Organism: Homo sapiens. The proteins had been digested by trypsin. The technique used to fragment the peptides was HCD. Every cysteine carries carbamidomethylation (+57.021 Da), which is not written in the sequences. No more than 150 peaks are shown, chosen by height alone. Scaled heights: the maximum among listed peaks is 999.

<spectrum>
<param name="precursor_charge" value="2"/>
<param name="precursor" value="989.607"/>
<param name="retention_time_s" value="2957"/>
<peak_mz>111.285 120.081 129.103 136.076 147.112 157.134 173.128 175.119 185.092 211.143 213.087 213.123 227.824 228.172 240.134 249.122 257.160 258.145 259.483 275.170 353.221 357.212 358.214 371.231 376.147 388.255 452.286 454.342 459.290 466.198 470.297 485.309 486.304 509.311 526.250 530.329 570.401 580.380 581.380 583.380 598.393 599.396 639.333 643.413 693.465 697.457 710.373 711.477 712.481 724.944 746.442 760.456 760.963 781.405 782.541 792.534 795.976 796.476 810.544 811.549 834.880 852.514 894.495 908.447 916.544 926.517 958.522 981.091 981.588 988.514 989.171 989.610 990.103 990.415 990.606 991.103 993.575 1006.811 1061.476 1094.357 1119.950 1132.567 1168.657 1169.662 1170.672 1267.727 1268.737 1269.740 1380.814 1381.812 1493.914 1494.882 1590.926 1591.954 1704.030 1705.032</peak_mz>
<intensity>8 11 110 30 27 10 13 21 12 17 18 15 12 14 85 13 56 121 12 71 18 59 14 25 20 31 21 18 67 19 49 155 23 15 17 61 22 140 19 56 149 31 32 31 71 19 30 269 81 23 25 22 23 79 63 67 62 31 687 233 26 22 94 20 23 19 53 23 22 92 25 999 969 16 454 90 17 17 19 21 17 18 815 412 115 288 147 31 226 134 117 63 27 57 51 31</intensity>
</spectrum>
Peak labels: y1-H2O (129.103) | y1 (147.112) | b2-NH3 (211.143) | b2 (228.172) | y2-H2O (257.160) | y2-NH3 (258.145) | y2 (275.170) | b3 (357.212) | b3 13C (358.214) | y3-NH3 (371.231) | y3 (388.255) | internal-KLIV (454.342) | y4 (459.290) | internal-VEKL (470.297) | b4 (485.309) | internal-PLGEE (526.250) | y5 (530.329) | b5-H2O (580.380) | b5-H2O 13C (581.380) | b5 (598.393) | b5 13C (599.396) | internal-PLGEEL (639.333) | y6 (643.413) | b6-H2O (693.465) | b6 (711.477) | b6 13C (712.481) | b13++ (724.944) | b14++ (760.456) | b14++ 13C (760.963) | b7-H2O (792.534) | b15++ (795.976) | b15++ 13C (796.476) | b7 (810.544) | b7 13C (811.549) | b16++ (852.514) | b17++ (916.544) | y9 (958.522) | p-NH3++ (981.091) | p-NH3++ 13C (981.588) | y11 (1168.657) | y11 13C (1169.662) | y11 13C2 (1170.672) | y12 (1267.727) | y12 13C (1268.737) | y12 13C2 (1269.740) | y13 (1380.814) | y13 13C (1381.812) | y14 (1493.914) | b15 (1590.926) | b16 (1704.030) | b16 13C (1705.032)
Candidates, best first:
#1 KVEKLIVPLGEELAAIQK | firm
Calculated monoisotopic mass: 1977.1874 Da
Matched intensity: 59%
Stretches of unproven order: K1-V2, P8-L9, G10-E12